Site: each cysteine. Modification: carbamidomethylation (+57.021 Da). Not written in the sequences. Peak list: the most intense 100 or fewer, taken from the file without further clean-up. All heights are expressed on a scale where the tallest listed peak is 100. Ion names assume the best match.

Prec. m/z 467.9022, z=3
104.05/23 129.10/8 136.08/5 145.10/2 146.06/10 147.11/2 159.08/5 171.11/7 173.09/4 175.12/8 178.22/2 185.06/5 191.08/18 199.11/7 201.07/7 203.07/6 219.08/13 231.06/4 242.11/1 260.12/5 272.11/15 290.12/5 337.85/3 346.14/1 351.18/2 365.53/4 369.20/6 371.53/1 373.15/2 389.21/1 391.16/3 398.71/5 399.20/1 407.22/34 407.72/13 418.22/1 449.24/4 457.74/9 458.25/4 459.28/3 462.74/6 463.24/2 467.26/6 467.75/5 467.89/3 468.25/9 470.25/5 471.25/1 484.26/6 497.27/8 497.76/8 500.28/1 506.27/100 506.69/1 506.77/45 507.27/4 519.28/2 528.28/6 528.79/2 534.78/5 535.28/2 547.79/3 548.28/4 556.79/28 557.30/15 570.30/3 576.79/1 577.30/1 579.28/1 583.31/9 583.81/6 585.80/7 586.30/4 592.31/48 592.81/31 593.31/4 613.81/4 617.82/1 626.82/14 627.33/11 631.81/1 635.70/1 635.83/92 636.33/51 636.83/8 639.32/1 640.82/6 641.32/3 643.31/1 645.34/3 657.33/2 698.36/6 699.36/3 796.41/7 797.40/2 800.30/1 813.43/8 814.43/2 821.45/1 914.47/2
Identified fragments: y10++ = 506.27; y13++ = 635.83; y13++ iso1 = 636.33; y12++ = 592.31; y10++ iso1 = 506.77; y8++ = 407.22; y12++ iso1 = 592.81; y11++ = 556.79; imm. M = 104.05; a2 = 191.08; y11++ iso1 = 557.30; b3-H2O = 272.11; y13-H2O++ = 626.82; b2 = 219.08; y8++ iso1 = 407.72; y13-H2O++ iso1 = 627.33; y9++ = 457.74; y12-H2O++ = 583.31; y13++ iso2 = 636.83; y10-NH3++ = 497.76; y1 = 175.12; y10-H2O++ = 497.27; y8 = 813.43; internal TP = 199.11; y8-NH3 = 796.41; b2-H2O = 201.07; internal TP-CO = 171.11; y12-H2O++ iso1 = 583.81; y7-H2O = 698.36; b3 = 290.12; internal SAT = 260.12; internal SA = 159.08; y8-NH3++ = 398.71; internal AT = 173.09; y12++ iso2 = 593.31; y9++ iso1 = 458.25; y10++ iso2 = 507.27; y11-NH3++ = 548.28; y11-H2O++ = 547.79; y7-H2O iso1 = 699.36; y4 = 459.28; y6 = 645.34; b4 = 391.16; y9 = 914.47; b4-H2O = 373.15; y8 iso1 = 814.43; y8-NH3 iso1 = 797.40; internal AT-CO = 145.10; y11+++ = 371.53; internal SAT-H2O = 242.11; y8-NH3++ iso1 = 399.20
Peptide: MSATPTPAGEGARR, probability 99%
Modifications: none
Formula: C56H96N20O20S
Precursor mass error: +1.2 ppm
Intensity explained: 81%
Bonds covered: 9 of 13
Precursor neutral mass: 1400.685 Da
Order not shown by the fragments: P7-A8, G9-E10, G11-R13

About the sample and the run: Experimental condition: run type: standard; material: synthetic tryptic peptide pool. Spectra were recorded on Orbitrap Fusion ETD using HCD fragmentation. The peptides are synthetic standards.